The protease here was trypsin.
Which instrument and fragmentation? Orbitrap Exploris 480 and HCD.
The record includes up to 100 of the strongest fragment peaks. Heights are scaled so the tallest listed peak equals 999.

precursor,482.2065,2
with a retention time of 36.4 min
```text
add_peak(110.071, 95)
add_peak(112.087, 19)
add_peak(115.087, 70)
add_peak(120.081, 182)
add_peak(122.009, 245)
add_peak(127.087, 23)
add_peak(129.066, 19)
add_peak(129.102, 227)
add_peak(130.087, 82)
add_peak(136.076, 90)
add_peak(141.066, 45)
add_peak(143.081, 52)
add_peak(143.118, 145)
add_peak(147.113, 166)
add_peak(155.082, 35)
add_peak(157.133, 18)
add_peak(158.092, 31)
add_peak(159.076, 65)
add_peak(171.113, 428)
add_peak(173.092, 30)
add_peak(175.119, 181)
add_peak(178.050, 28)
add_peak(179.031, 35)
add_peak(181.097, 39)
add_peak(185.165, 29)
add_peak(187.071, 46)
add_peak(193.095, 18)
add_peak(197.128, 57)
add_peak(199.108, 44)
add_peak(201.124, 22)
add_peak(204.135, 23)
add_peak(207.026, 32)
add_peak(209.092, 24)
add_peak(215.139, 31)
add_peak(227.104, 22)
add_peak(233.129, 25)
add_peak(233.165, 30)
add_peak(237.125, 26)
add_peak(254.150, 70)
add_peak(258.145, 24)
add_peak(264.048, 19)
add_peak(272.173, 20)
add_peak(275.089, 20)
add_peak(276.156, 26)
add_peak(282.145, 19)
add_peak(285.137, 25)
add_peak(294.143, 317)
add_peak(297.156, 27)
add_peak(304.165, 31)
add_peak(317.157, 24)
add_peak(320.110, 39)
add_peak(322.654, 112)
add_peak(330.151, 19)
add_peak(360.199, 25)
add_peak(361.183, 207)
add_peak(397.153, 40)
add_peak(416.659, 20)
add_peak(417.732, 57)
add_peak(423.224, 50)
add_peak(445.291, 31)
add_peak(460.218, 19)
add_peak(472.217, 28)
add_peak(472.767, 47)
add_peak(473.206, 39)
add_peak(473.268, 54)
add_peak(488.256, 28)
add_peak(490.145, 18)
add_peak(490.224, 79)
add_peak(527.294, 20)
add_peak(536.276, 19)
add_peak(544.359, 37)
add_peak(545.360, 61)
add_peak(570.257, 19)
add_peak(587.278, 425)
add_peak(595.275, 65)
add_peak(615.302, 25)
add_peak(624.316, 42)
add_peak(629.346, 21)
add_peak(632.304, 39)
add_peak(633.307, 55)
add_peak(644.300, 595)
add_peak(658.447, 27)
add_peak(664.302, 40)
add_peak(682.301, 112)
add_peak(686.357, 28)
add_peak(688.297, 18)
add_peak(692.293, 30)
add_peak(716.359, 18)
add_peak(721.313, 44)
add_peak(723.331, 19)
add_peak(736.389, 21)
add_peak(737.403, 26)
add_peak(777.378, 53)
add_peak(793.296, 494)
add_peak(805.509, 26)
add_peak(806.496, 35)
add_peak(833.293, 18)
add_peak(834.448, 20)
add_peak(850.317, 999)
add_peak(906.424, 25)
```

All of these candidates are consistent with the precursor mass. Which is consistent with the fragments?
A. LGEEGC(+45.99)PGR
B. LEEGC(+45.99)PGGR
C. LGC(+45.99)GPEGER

Best fit: C
Matches (b and y ions) = 5 for A, 2 for B and 13 for C.

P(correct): 0.99
Annotation: 112.087 -> Imm-R-17; 127.087 -> internal GP-28; 143.118 -> a2; 155.082 -> internal GP; 158.092 -> y1-17; 159.076 -> internal EG-28; 171.113 -> b2; 175.119 -> y1; 179.031 -> internal GC(+45.99)-28; 187.071 -> internal EG; 199.108 -> internal PE-28; 207.026 -> internal GC(+45.99); 209.092 -> internal PE-18; 227.104 -> internal PE; 264.048 -> internal GC(+45.99)G; 285.137 -> y5-18^2; 294.143 -> y5^2; 304.165 -> y2; 320.110 -> b3; 322.654 -> y6^2; 361.183 -> y3; 397.153 -> y7^2; 416.659 -> y8-18^2; 472.217 -> y4-18; 490.224 -> y4; 570.257 -> y5-17; 587.278 -> y5; 644.300 -> y6; 793.296 -> y7; 833.293 -> y8-17; 850.317 -> y8